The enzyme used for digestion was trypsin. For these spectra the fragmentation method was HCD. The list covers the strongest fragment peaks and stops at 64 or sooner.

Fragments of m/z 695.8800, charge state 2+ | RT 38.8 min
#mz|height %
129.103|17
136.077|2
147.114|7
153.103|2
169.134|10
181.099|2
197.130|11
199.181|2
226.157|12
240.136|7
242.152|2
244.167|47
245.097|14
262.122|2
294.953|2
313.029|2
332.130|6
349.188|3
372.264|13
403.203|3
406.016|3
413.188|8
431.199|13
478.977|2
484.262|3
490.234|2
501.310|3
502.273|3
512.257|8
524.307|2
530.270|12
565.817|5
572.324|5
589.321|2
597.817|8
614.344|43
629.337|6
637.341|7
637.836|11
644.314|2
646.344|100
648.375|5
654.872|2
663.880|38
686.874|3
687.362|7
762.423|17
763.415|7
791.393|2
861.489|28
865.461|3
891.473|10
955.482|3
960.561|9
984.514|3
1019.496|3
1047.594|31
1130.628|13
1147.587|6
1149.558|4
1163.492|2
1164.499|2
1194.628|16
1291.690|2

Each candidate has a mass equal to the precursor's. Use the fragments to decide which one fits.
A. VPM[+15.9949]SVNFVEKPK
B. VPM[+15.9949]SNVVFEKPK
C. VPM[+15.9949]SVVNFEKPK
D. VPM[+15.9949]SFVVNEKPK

Option: C; peptide: VPM[+15.9949]SVVNFEKPK. Ion matches (b and y): 17 for A, 16 for B, 19 for C and 14 for D.

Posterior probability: 0.99
Fragment assignments: {"129.103": "y1-18", "147.114": "y1", "169.134": "a2", "197.130": "b2", "226.157": "y2-18", "244.167": "y2", "245.097": "int PM[+15.9949]", "262.122": "int NF", "332.130": "int PM[+15.9949]S", "372.264": "y3", "403.203": "a4", "413.188": "b4-18", "431.199": "b4", "490.234": "int VNFE", "501.310": "y4", "502.273": "a5", "512.257": "b5-18", "530.270": "b5", "565.817": "y10-64(2+)", "597.817": "y10(2+)", "614.344": "y11-64(2+)", "629.337": "b6", "637.341": "y11-18(2+)", "637.836": "y11-17(2+)", "644.314": "int PM[+15.9949]SVVN", "646.344": "y11(2+)", "648.375": "y5", "663.880": "precursor-64(2+)", "686.874": "precursor-18(2+)", "687.362": "precursor-17(2+)", "762.423": "y6", "861.489": "y7", "960.561": "y8", "1019.496": "b9", "1047.594": "y9", "1130.628": "y10-64", "1147.587": "b10", "1194.628": "y10", "1291.690": "y11"}